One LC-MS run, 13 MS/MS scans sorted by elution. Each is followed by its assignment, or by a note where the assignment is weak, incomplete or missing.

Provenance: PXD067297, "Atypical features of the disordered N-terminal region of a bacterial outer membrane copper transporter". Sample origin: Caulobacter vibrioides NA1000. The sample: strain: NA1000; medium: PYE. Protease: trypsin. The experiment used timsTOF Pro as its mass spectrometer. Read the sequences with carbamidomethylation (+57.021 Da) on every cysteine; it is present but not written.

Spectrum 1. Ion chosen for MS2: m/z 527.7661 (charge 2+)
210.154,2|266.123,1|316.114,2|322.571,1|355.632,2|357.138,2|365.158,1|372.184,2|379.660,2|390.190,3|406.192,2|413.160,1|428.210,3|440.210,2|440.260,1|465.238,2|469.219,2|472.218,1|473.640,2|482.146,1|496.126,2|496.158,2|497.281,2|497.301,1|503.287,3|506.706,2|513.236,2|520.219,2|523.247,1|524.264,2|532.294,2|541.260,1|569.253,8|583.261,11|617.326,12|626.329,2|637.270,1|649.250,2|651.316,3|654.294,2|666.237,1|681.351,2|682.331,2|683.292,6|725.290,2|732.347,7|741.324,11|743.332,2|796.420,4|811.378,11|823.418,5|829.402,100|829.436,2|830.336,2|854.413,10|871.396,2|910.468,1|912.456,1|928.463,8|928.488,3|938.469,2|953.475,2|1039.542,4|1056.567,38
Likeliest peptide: TVISANHQAN
How sure: probable
Protein's organism: Caulobacter vibrioides
Neutral mass: 1053.518 Da
Order not fixed by the main ion series: H7-N10
Interpreted peaks: 469.219 -> y(4), 583.261 -> y(5), 637.270 -> y(6)-NH3, 654.294 -> y(6), 741.324 -> y(7), 854.413 -> y(8), 953.475 -> y(9)

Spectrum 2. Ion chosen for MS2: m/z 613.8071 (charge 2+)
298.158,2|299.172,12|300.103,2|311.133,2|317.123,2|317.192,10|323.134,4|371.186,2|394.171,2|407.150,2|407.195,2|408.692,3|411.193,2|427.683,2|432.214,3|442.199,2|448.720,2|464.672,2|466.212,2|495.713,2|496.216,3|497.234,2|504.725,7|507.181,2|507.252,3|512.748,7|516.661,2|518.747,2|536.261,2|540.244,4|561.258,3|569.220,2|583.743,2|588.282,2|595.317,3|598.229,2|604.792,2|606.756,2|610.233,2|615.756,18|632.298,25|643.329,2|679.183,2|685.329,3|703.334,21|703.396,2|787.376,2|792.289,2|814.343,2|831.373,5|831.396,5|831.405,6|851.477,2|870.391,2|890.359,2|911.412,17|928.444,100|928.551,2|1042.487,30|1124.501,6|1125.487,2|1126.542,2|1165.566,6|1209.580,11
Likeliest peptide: LANPQAAEDAAR
How sure: confident
Protein's organism: Caulobacter vibrioides
Neutral mass: 1225.600 Da
Order not fixed by the main ion series: L1-A2, A10-R12
Interpreted peaks: 299.172 -> b(3), 317.192 -> y(3), 407.195 -> y(8)-H2O 2+, 432.214 -> y(4), 497.234 -> PQAAE internal, 507.252 -> b(5)-NH3, 512.748 -> y(10)-H2O 2+, 561.258 -> y(5), 595.317 -> b(6), 632.298 -> y(6), 685.329 -> y(7)-H2O, 703.334 -> y(7), 831.396 -> y(8), 911.412 -> y(9)-NH3, 928.444 -> y(9), 1042.487 -> y(10)

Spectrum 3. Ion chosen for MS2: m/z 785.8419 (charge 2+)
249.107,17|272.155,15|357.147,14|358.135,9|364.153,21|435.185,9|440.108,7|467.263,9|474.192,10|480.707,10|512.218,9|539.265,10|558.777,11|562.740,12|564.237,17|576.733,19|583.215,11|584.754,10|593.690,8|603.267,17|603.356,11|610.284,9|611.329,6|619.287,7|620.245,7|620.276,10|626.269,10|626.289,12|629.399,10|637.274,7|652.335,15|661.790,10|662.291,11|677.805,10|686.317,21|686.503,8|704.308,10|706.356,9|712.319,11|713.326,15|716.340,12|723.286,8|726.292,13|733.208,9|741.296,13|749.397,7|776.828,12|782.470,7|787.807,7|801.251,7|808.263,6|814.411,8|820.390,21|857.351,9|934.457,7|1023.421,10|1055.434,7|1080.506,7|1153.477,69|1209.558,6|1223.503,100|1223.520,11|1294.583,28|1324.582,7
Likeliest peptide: CEGGISHNPAEAVTE
How sure: confident
Protein's organism: Caulobacter vibrioides
Neutral mass: 1569.669 Da
Order not fixed by the main ion series: C1-H7
Interpreted peaks: 249.107 -> y(2), 512.218 -> b(10) 2+, 576.733 -> b(11) 2+, 619.287 -> y(6), 661.790 -> b(13) 2+, 662.291 -> b(13) 2+ 13C, 712.319 -> b(14) 2+, 716.340 -> y(7), 723.286 -> b(7)-H2O, 741.296 -> b(7), 776.828 -> parent-H2O 2+, 1023.421 -> b(10), 1223.503 -> b(12)

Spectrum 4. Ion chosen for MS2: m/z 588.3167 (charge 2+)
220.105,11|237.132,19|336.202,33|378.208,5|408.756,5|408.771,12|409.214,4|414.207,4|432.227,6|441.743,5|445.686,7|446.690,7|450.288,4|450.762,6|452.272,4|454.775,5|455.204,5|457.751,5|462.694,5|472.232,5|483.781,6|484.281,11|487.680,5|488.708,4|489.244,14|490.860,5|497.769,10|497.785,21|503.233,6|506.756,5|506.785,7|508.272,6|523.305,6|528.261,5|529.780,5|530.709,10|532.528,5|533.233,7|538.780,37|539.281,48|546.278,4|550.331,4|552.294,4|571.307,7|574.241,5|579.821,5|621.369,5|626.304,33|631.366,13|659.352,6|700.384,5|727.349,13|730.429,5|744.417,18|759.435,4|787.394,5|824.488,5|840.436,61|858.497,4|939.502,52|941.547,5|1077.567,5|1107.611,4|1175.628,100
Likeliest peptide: VHVLTHGLHY
How sure: confident
Protein's organism: Caulobacter vibrioides
Neutral mass: 1174.619 Da
Order not fixed by the main ion series: L8-H9
Interpreted peaks: 237.132 -> b(2), 336.202 -> b(3), 432.227 -> y(3), 489.244 -> y(4), 497.785 -> b(9) 2+, 529.780 -> y(9)-H2O 2+, 538.780 -> y(9) 2+, 539.281 -> y(9) 2+ 13C, 550.331 -> b(5), 626.304 -> y(5), 727.349 -> y(6), 744.417 -> b(7), 840.436 -> y(7), 939.502 -> y(8), 1175.628 -> parent

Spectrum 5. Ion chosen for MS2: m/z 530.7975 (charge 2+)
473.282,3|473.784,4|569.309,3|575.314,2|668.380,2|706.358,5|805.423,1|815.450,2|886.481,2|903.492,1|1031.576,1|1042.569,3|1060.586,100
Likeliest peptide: DLFVRPSAR
How sure: probable
Protein's organism: Caulobacter vibrioides
Neutral mass: 1059.580 Da
Order not fixed by the main ion series: L2-S7
Interpreted peaks: 473.282 -> y(8) 2+, 569.309 -> y(5)-NH3, 668.380 -> y(6)-NH3, 815.450 -> b(7), 886.481 -> b(8), 1060.586 -> parent

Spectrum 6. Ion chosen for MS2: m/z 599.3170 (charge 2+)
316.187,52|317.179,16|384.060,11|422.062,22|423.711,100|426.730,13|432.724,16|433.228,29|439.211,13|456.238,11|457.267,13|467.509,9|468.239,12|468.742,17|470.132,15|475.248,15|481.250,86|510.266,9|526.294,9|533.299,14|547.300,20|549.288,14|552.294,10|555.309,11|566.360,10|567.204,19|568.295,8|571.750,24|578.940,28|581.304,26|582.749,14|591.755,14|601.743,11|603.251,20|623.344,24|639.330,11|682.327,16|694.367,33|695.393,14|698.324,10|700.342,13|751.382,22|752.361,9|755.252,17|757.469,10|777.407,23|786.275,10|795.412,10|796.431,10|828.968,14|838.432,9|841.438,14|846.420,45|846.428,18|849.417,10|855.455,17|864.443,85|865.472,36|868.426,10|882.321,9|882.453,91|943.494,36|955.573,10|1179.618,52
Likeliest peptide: IAMHVAATSPLS
How sure: possible
Neutral mass: 1196.619 Da
Interpreted peaks: 316.187 -> y(3), 432.724 -> b(9)-H2O 2+, 439.211 -> AMHV internal, 481.250 -> b(10)-H2O 2+, 552.294 -> b(5), 623.344 -> b(6), 694.367 -> b(7), 777.407 -> b(8)-H2O, 795.412 -> b(8), 864.443 -> b(9)-H2O, 882.453 -> b(9)

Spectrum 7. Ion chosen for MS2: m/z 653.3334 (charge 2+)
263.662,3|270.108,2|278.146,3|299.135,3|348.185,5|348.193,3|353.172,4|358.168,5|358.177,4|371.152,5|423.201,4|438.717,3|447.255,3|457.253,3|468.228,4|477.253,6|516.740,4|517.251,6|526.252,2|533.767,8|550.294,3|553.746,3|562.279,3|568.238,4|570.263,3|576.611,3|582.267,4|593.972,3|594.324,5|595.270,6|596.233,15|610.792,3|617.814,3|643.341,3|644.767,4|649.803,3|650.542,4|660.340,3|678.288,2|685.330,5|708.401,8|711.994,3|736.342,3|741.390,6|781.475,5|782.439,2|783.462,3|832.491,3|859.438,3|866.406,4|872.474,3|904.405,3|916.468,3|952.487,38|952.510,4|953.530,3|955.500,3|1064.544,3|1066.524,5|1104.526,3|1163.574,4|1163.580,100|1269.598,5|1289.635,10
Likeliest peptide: AAPNPNFFVGGSK
How sure: confident
Protein's organism: Caulobacter vibrioides
Neutral mass: 1304.652 Da
Order not fixed by the main ion series: P5-N6, G10-K13
Interpreted peaks: 348.185 -> y(4), 447.255 -> y(5), 468.228 -> y(9)-NH3 2+, 533.767 -> y(10) 2+, 570.263 -> PNPNF internal, 594.324 -> y(6), 617.814 -> y(12) 2+, 741.390 -> y(7), 952.487 -> y(9), 1066.524 -> y(10), 1163.580 -> y(11)

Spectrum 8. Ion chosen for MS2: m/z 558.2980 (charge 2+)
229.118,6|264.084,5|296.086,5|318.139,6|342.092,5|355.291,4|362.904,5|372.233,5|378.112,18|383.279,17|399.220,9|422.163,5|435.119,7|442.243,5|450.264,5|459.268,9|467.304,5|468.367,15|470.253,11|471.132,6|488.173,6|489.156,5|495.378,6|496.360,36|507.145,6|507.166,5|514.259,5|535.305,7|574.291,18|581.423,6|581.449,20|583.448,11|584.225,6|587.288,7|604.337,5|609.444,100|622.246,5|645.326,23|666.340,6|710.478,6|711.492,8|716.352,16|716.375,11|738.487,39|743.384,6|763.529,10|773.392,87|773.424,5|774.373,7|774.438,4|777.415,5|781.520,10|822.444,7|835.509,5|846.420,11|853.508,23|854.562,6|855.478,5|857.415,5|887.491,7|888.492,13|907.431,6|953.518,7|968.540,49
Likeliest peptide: RLILIEDDE
How sure: confident
Protein's organism: Caulobacter vibrioides
Neutral mass: 1114.581 Da
Order not fixed by the main ion series: R1-L2
Interpreted peaks: 378.112 -> y(3), 383.279 -> b(3), 468.367 -> a(4), 496.360 -> b(4), 507.166 -> y(4), 581.449 -> a(5), 609.444 -> b(5), 738.487 -> b(6), 835.509 -> b(7)-H2O, 846.420 -> y(7), 853.508 -> b(7), 968.540 -> b(8)

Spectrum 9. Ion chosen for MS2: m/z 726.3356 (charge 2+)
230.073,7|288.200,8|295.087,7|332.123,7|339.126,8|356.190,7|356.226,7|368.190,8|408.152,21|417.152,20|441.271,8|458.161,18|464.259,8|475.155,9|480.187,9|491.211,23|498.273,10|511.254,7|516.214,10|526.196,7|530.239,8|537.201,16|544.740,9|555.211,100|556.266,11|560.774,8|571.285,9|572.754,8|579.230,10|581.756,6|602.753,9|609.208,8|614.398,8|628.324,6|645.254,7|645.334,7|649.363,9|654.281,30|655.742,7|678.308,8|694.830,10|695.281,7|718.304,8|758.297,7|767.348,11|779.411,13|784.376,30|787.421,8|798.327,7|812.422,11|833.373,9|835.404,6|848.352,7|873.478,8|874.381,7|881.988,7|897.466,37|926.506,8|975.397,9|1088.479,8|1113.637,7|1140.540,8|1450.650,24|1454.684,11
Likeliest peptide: ILDVNDNIPYM[Oxidation]E
How sure: likely
Neutral mass: 1450.657 Da
Interpreted peaks: 441.271 -> b(4), 458.161 -> y(3), 491.211 -> y(4)-CH4SO, 537.201 -> y(4)-H2O, 555.211 -> y(4), 767.348 -> b(7)-NH3, 784.376 -> b(7), 897.466 -> b(8)

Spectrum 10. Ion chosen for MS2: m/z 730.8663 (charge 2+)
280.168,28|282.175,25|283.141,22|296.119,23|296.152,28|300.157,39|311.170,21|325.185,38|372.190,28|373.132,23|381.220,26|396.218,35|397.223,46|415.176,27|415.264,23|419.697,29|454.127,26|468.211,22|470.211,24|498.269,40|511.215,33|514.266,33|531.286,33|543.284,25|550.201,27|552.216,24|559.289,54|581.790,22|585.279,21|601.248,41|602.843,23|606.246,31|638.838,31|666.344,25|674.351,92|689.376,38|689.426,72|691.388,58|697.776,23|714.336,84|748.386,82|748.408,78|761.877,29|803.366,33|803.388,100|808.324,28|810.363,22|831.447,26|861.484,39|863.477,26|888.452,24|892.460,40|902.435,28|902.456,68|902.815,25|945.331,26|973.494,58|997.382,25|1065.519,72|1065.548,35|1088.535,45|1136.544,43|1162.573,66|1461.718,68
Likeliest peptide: GGPLAYVQ[Deamidated]DGDVIR
How sure: likely
Neutral mass: 1459.718 Da
Interpreted peaks: 325.185 -> b(4), 396.218 -> b(5), 559.289 -> b(6), 674.351 -> y(6), 803.388 -> y(7), 902.435 -> b(9), 902.456 -> y(8), 1065.519 -> y(9), 1136.544 -> y(10)

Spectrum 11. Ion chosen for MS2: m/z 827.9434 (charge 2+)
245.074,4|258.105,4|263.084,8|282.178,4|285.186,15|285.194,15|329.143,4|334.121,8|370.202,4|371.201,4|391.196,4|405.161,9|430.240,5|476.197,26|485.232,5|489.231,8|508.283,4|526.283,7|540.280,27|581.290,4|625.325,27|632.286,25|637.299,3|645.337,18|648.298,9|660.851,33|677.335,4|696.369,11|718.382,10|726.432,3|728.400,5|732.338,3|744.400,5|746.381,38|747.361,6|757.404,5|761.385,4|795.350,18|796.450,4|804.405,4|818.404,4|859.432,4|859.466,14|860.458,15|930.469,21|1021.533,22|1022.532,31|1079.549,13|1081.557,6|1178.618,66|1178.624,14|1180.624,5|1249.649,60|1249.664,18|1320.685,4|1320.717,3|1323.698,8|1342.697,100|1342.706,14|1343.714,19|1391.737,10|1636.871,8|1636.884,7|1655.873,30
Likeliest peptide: AAGLPTTLADVRPEPF
How sure: likely
Neutral mass: 1653.872 Da
Interpreted peaks: 489.231 -> y(4), 645.337 -> y(5), 728.400 -> y(13) 2+, 744.400 -> y(6), 796.450 -> b(9), 859.432 -> y(7), 930.469 -> y(8), 1342.697 -> y(12)

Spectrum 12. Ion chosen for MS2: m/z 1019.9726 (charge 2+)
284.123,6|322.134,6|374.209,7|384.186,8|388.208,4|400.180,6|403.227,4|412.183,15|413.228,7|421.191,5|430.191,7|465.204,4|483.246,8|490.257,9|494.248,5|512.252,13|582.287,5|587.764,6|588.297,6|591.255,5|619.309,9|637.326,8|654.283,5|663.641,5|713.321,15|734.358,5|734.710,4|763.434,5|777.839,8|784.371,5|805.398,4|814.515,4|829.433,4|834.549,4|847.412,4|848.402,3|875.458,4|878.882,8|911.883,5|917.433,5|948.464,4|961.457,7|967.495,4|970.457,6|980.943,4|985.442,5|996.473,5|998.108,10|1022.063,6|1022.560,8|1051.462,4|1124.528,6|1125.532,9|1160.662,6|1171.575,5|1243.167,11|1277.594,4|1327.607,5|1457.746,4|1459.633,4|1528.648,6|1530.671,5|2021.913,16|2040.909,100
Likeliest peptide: APDAGVAMAMYNLDESIRD
How sure: probable
Protein's organism: Caulobacter vibrioides
Neutral mass: 2037.931 Da
Order not fixed by the main ion series: A1-D3, A4-G5, L13-D14, I17-D19
Interpreted peaks: 284.123 -> b(3), 384.186 -> a(5), 403.227 -> y(3), 412.183 -> b(5), 490.257 -> y(4), 582.287 -> b(7), 619.309 -> y(5), 713.321 -> b(8), 784.371 -> b(9), 847.412 -> y(7), 961.457 -> y(8), 1124.528 -> y(9), 1528.648 -> y(13)

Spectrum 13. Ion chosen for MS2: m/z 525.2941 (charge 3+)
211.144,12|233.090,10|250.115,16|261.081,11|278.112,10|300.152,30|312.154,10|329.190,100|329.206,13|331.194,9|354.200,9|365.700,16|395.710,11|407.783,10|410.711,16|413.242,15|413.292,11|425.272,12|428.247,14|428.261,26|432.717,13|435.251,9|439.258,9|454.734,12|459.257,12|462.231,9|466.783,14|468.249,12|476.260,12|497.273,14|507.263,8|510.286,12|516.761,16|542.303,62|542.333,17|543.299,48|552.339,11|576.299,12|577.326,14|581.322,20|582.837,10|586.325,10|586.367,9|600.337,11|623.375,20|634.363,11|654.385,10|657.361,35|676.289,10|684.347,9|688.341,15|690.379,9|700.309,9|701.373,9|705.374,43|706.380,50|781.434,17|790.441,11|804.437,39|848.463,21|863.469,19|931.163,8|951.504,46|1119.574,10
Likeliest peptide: AVELPIFVYNVPGR
How sure: confident
Protein's organism: Caulobacter vibrioides
Neutral mass: 1572.860 Da
Order not fixed by the main ion series: A1-E3, P12-R14
Interpreted peaks: 300.152 -> b(3), 329.190 -> y(3), 413.242 -> b(4), 428.261 -> y(4), 439.258 -> VELP internal, 476.260 -> y(8) 2+, 510.286 -> b(5), 542.303 -> y(5), 581.322 -> y(10) 2+, 623.375 -> b(6), 688.341 -> y(6)-NH3, 705.374 -> y(6), 804.437 -> y(7), 951.504 -> y(8)